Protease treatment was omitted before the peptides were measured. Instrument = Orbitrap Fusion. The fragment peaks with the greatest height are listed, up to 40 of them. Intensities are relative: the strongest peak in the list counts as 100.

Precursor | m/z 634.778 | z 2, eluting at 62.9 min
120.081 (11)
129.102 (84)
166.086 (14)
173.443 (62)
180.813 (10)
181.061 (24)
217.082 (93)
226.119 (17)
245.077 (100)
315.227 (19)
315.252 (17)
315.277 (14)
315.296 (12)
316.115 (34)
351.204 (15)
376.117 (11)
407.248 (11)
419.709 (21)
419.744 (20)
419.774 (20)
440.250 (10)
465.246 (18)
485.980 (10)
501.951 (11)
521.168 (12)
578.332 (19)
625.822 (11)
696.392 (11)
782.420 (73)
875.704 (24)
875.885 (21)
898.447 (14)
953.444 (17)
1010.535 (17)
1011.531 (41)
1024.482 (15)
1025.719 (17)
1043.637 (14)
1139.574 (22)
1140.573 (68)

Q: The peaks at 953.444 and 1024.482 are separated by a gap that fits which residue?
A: The gap is 71.038, which matches alanine (A), residue mass 71.037.

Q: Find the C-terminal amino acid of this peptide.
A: Phenylalanine, i.e. F.

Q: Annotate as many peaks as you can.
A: b2+ (245.077), a2+ (217.082), b3+ (316.115), y7++ (419.709), y5+ (578.332), y4+ (465.246), y8+ (953.444), y3+ (351.204), y9+ (1024.482), y1+ (166.086), internal-DEM (376.117), Imm-F (120.081)

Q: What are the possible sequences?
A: DEADEMLNKGF
Est. probability: 99%